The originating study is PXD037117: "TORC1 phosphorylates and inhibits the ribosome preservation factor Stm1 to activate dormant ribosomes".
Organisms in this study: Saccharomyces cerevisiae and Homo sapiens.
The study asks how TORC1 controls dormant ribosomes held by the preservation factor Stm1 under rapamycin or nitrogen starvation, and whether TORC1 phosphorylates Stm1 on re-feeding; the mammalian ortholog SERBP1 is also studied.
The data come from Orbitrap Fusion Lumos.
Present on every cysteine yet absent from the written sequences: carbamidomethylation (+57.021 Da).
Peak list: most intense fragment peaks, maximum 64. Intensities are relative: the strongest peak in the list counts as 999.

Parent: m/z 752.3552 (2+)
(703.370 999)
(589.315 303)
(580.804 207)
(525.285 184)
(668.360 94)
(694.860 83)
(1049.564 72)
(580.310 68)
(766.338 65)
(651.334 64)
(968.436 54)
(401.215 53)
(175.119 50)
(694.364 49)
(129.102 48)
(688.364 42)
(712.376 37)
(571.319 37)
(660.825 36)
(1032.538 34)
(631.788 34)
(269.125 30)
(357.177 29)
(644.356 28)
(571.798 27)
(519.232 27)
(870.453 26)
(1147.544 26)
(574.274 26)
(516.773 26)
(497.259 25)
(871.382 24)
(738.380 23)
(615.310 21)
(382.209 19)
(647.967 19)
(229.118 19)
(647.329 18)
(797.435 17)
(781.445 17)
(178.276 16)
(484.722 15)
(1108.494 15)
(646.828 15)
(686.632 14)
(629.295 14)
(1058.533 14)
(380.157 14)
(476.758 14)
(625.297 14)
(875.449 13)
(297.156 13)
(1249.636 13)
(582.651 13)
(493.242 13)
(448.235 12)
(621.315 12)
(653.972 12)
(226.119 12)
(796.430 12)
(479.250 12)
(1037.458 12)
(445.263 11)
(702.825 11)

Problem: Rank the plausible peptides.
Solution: LDQPGNLPGS[Phospho]NRR 0.99

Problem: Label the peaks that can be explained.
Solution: y1 at 175.119, int. QP at 226.119, b2 at 229.118, int. PGN at 269.125, b3 at 357.177, int. PGNL at 382.209, y3 at 445.263, y9-H3PO4²⁺ at 476.758, b5-H2O at 493.242, y10-H3PO4²⁺ at 525.285, y10²⁺ at 574.274, y11-H3PO4²⁺ at 589.315, b6 at 625.297, y11-H2O²⁺ at 629.295, y12-H3PO4²⁺ at 646.828, y12-H3PO4²⁺ 13C at 647.329, y6-H3PO4 at 668.360, precursor-H3PO4²⁺ at 703.370, b7 at 738.380, y6 at 766.338, y7-H3PO4 at 781.445, y10-H3PO4 at 1049.564, y10 at 1147.544